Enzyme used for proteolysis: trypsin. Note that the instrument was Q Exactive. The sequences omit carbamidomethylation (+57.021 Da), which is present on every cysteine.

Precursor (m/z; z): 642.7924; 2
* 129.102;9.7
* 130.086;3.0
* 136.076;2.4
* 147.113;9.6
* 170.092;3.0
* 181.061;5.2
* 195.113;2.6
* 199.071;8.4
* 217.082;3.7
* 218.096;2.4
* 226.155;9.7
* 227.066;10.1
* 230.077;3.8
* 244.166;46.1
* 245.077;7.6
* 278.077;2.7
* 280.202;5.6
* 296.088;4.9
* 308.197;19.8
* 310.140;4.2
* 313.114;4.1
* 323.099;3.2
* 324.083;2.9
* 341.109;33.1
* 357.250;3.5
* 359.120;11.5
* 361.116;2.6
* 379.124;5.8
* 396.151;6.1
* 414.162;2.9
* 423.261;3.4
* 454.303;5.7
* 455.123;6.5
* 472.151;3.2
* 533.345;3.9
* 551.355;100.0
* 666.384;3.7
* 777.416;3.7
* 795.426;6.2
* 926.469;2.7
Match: EDNMEDPPLPK
Certainty: almost certain, 99%
Mass error: -0.1 ppm
Backbone bonds with an ion: 9 of 10
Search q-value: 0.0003
Measured neutral mass: 1283.570 Da
Peptide ends: one end was not made by the enzyme
Residues the ladder does not order: E1-D2
Interpreted peaks:
129.102 → y(1)-18
130.086 → y(1)-17
147.113 → y(1)
195.113 → internal PP
217.082 → a(2)
226.155 → y(2)-18
227.066 → b(2)-18
230.077 → internal DN
244.166 → y(2)
245.077 → b(2)
308.197 → internal PPL
310.140 → internal DPP
341.109 → b(3)-18
357.250 → y(3)
359.120 → b(3)
361.116 → internal DNM
454.303 → y(4)
472.151 → b(4)-18
551.355 → y(5)
666.384 → y(6)
777.416 → y(7)-18
795.426 → y(7)
926.469 → y(8)